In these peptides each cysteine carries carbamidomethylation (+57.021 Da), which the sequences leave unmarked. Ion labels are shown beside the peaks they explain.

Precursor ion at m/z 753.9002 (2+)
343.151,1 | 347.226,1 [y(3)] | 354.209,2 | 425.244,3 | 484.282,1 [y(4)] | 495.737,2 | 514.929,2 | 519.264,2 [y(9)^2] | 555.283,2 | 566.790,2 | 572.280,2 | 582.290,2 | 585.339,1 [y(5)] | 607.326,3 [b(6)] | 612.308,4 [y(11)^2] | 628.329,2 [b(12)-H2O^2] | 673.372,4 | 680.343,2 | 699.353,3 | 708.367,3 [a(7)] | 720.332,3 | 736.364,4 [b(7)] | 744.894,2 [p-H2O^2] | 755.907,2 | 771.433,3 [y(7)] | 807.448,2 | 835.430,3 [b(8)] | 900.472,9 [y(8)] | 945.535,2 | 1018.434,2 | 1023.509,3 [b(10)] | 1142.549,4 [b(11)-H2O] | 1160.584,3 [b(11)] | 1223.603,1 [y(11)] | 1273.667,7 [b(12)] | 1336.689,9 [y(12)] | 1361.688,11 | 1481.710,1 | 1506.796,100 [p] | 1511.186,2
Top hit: GILDAHEVSTHISK
Chance of being right: 99%
Next best: none
Chemical formula: C65H107N19O22
Theoretical neutral mass: 1505.7838 Da
Intensity explained: 76%
Cleavages seen: 10 of 13
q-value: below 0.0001

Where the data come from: This one is from Flavobacterium johnsoniae. enzyme=trypsin. Tandem mass spectra were obtained on timsTOF Pro.